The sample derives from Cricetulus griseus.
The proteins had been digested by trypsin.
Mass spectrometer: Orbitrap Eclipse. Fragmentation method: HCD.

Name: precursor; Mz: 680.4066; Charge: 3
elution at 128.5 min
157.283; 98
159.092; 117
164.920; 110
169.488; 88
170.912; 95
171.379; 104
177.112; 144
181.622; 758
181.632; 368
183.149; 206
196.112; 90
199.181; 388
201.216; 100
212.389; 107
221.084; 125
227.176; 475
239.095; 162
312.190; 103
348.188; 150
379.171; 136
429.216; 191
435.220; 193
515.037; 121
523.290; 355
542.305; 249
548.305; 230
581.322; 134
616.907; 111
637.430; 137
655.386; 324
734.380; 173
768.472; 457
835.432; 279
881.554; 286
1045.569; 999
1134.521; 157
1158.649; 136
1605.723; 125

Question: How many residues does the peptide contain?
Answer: A total of 18 residues.

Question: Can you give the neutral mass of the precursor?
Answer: A neutral mass of 2038.198 Da follows from (m/z − 1.00728) × 3.

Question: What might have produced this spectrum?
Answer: IIIPSLMLLPLTWLSSNK (99%)

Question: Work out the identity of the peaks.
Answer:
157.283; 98 ?
159.092; 117 immonium W
164.920; 110 ?
169.488; 88 ?
170.912; 95 ?
171.379; 104 ?
177.112; 144 ?
181.622; 758 ?
181.632; 368 ?
183.149; 206 ?
196.112; 90 ?
199.181; 388 a2+
201.216; 100 ?
212.389; 107 ?
221.084; 125 ?
227.176; 475 b2+
239.095; 162 ?
312.190; 103 int. PLT
348.188; 150 y3+
379.171; 136 ?
429.216; 191 int. PSLM
435.220; 193 y4+
515.037; 121 ?
523.290; 355 y9++
542.305; 249 int. PSLML
548.305; 230 y5+
581.322; 134 ?
616.907; 111 ?
637.430; 137 b6+
655.386; 324 int. PSLMLL
734.380; 173 y6+
768.472; 457 b7+
835.432; 279 y7+
881.554; 286 b8+
1045.569; 999 y9+
1134.521; 157 ?
1158.649; 136 y10+
1605.723; 125 ?

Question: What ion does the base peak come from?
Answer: That peak, m/z 1045.569, is y9+: the last 9 residues (PLTWLSSNK), charge 1+.

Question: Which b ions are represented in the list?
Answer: b2, b6, b7 and b8.